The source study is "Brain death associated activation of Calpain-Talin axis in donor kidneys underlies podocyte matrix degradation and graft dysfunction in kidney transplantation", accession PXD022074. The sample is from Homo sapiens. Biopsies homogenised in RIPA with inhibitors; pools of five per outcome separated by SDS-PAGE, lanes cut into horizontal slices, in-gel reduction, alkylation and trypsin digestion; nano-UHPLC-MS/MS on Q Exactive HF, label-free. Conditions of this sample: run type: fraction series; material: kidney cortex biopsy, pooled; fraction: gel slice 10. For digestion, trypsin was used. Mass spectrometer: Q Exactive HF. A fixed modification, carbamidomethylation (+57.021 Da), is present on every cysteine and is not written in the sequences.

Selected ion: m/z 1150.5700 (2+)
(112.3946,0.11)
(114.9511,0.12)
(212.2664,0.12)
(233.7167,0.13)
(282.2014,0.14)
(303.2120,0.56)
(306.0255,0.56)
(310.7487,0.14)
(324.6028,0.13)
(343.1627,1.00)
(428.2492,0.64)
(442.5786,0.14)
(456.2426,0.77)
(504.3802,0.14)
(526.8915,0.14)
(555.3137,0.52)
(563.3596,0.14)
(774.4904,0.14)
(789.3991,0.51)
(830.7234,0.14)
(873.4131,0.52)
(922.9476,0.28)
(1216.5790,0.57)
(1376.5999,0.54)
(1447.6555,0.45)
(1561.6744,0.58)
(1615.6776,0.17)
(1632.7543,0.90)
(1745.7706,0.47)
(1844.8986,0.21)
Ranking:
- DLGGIVLANACGPCIGQWDRK - 0.99
Elemental formula: C98H158N30O30S2; Protein: Aconitate hydratase, mitochondrial (ACO2, Q99798); Taxon: Homo sapiens; Observed mass: 2299.125 Da; Stretches of unproven order: D1-G4, G12-I15, G16-D19, R20-K21
Peaks accounted for: 303.2120 (y2) | 789.3991 (y6) | 1216.5790 (y10) | 1376.5999 (y11) | 1447.6555 (y12) | 1561.6744 (y13) | 1632.7543 (y14) | 873.4131 (y15 2+) | 1844.8986 (y16) | 922.9476 (y16 2+) | 343.1627 (b4) | 456.2426 (b5) | 555.3137 (b6) | 428.2492 (a5)